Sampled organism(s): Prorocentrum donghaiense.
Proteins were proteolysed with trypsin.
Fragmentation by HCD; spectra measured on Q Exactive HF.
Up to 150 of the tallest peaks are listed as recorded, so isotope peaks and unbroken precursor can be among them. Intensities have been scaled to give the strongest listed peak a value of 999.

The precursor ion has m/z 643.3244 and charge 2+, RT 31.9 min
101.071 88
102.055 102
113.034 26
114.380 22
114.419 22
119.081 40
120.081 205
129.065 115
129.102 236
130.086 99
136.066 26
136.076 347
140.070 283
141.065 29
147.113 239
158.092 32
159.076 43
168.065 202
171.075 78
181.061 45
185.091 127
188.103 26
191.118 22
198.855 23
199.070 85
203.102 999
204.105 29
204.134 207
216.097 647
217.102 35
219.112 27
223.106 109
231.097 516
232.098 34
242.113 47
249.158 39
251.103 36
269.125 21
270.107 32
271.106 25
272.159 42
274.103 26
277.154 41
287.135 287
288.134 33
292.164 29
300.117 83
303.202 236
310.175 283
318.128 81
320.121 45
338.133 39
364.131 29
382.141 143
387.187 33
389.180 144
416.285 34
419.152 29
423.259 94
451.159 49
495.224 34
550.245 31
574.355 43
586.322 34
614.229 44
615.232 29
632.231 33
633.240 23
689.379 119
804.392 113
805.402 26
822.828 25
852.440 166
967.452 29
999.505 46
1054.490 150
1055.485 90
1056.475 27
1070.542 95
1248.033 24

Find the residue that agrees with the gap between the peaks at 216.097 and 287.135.
For a gap of 71.038, the match is alanine (A), with residue mass 71.037.

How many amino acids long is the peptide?
12 residues.

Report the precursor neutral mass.
The expression (m/z − 1.00728) × 2 evaluates to 1284.634 Da.

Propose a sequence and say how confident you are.
TNAFYDSAIVGK (firm)

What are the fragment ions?
b2+ at 216.10, Imm-Y at 136.08, b3+ at 287.14, y1+ at 147.11, y1-H2O+ at 129.10, y3+ at 303.20, y2+ at 204.13, Imm-F at 120.08, y8+ at 852.44, y7+ at 689.38, y1-NH3+ at 130.09, y10+ at 1070.54, b2-NH3+ at 199.07, y9+ at 999.51, y6+ at 574.36, int SAI at 272.16, b2+ isotope at 217.10, y4+ at 416.29, int DSAI at 387.19, b3-NH3+ at 270.11, a2+ at 188.10, int DSA at 274.10, b3-H2O+ at 269.13

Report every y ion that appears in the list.
y1, y2, y3, y4, y6, y7, y8, y9 and y10.

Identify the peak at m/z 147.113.
m/z 147.113 is due to y1+, that is, the last residue (K), charge 1+.